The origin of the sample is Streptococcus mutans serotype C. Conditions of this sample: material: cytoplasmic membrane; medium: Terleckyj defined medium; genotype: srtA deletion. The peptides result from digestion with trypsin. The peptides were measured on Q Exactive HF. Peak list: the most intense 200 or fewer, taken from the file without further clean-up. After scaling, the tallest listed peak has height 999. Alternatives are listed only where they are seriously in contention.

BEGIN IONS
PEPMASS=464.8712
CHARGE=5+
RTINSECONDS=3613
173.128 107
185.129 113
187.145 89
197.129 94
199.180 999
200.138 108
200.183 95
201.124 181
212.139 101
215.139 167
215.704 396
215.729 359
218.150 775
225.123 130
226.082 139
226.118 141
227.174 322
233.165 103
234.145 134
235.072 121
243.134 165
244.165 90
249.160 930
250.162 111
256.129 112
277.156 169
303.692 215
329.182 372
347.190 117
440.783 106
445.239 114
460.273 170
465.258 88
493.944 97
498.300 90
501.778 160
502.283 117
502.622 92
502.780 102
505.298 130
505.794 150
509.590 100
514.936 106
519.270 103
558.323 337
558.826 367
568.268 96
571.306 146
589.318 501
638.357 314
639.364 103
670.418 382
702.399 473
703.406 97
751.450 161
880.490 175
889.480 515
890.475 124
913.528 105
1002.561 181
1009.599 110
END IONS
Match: IIDKAQLHTYKPPLLELEAK
Conf.: 90%
Not ruled out: none in contention
Modified residues: none
Chemical formula: C108H178N26O30
Bonds covered: 7 of 19
Protein: XRE family transcriptional regulator (IGS65_005960, A0AAX1K0T2)
Residues: 236-255
Precursor neutral mass: 2319.320 Da
Order not shown by the fragments: D3-K11, P12-L14, A19-K20
Matched peaks: {"199.180": "a2", "218.150": "y2", "589.318": "y5", "702.399": "y6", "329.182": "y3-H2O", "227.174": "b2", "201.124": "y2-NH3", "1002.561": "b9-H2O", "460.273": "y4", "571.306": "y5-H2O", "505.298": "y9++", "347.190": "y3", "1009.599": "y9", "200.138": "y2-H2O", "703.406": "y6 M+1", "200.183": "a2 M+1"}